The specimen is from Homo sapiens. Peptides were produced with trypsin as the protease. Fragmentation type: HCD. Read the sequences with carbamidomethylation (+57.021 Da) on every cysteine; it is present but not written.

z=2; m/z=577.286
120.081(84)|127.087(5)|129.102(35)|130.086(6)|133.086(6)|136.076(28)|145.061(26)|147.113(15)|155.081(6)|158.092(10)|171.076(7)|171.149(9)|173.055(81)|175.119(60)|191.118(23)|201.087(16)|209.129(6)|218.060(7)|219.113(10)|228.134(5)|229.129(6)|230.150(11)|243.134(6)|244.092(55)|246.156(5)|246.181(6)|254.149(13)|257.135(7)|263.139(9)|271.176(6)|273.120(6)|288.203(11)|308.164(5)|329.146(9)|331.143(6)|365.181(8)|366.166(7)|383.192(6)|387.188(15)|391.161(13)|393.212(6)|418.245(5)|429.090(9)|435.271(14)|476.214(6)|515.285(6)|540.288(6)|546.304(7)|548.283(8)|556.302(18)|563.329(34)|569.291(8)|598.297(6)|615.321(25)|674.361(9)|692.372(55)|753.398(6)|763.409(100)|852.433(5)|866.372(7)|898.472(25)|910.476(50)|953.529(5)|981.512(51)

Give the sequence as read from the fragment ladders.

Precursor: m/z 577.286; charge: 2+; neutral mass: 1152.557 Da.

y ladder as read from the C-terminus, with water plus a proton (19.018) as the base:
y1 175.119: +156.101 = R
y2 288.203: +113.084 = L/I
y3 435.271: +147.068 = F
y4 563.329: +128.058 = Q
y5 692.372: +129.043 = E
y6 763.409: +71.037 = A
y7 910.476: +147.067 = F
y8 981.512: +71.036 = A
End of the y ladder to MH+: 172.05 = possibly D + G (order not shown)

Reading the b ions from the N-terminus, with a proton (1.007) as the start:
b? 173.055: +172.048 = possibly D + G (order not shown)
b? 244.092: +71.037 = A
b? 391.161: +147.069 = F
b? 866.372: +475.211 = an unassigned stretch
Between the last b ion and the whole peptide (MH+ - H2O): 269.18 = possibly L/I + R (order not shown)

From these steps alone: [172.048]AFAEQFLR. I and L are not distinguished.

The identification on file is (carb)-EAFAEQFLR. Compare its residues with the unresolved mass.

172.048 Da is (carb)-E, whose residues add up to 172.048.
The whole peptide comes to 1152.556 Da, against 1152.557 measured.

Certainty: 0.99
Peak labels: 120.081 F immonium, 145.061 a1, 158.092 y1-NH3, 173.055 b1, 175.119 y1, 191.118 internal-AF-CO, 201.087 internal-AE, 219.113 internal-AF, 244.092 b2, 271.176 y2-NH3, 288.203 y2, 329.146 internal-AEQ, 391.161 b3, 418.245 y3-NH3, 435.271 y3, 476.214 internal-FAEQ, 546.304 y4-NH3, 563.329 y4, 674.361 y5-H2O, 692.372 y5, 763.409 y6, 866.372 b7, 910.476 y7, 981.512 y8